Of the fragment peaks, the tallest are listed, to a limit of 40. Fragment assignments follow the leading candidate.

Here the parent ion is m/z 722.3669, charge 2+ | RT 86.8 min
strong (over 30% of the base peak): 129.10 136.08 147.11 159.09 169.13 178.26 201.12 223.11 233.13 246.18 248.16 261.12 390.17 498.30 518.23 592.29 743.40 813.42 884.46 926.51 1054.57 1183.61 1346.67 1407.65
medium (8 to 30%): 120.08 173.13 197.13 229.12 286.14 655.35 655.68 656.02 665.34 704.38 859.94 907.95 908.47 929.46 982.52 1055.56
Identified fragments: 129.10 [y1-18]; 136.08 [imm. Y]; 147.11 [y1]; 159.09 [imm. W]; 233.13 [a2]; 248.16 [y2]; 261.12 [b2]; 390.17 [b3]; 498.30 [y4]; 518.23 [b4]; 813.42 [y6]; 926.51 [y7]; 1054.57 [y8]; 1183.61 [y9]; 1346.67 [y10]
Candidates, best first: {"PYEQIWEHLTK": 0.99}
PTMs: none
Share of listed intensity explained: 50%
Backbone bonds with an ion: 8 of 10
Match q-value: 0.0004
Observed mass: 1442.719 Da
Order not fixed by the main ion series: W6-E7, H8-L9

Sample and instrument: Experimental condition: organism: Saccharomyces cerevisiae. The proteins underwent trypsin digestion. Fragmentation technique: HCD.